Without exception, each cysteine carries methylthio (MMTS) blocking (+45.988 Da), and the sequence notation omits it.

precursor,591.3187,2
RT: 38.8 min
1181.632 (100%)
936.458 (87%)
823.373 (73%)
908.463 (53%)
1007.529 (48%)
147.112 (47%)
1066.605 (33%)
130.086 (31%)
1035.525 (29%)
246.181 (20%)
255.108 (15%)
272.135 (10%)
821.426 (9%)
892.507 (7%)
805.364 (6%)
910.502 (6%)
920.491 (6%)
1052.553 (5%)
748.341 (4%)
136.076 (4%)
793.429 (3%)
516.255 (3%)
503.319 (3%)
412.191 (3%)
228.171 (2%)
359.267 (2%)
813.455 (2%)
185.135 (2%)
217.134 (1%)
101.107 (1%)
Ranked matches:
1) DRPFYSGLVK (99%)
Formula: C55H84N14O15 | Neutral mass: 1180.623 Da
Marked peaks: 147.11 is y1 | 246.18 is y2 | 359.27 is y3 | 503.32 is y5 | 813.46 is y7 | 910.50 is y8 | 1066.61 is y9 | 272.14 is b2 | 516.26 is b4 | 823.37 is b7 | 412.19 is b7^2+ | 936.46 is b8 | 1035.53 is b9 | 130.09 is y1-NH3 | 228.17 is y2-H2O | 255.11 is b2-NH3 | 748.34 is b6-H2O | 805.36 is b7-H2O | 908.46 is a8 | 1007.53 is a9 | 1181.63 is p | 101.11 is K immonium | 136.08 is Y immonium

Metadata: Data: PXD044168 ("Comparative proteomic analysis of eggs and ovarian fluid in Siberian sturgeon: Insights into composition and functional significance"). Sample: Acipenser baerii. Proteins were cut into peptides with trypsin. The instrument was Orbitrap Exploris 480.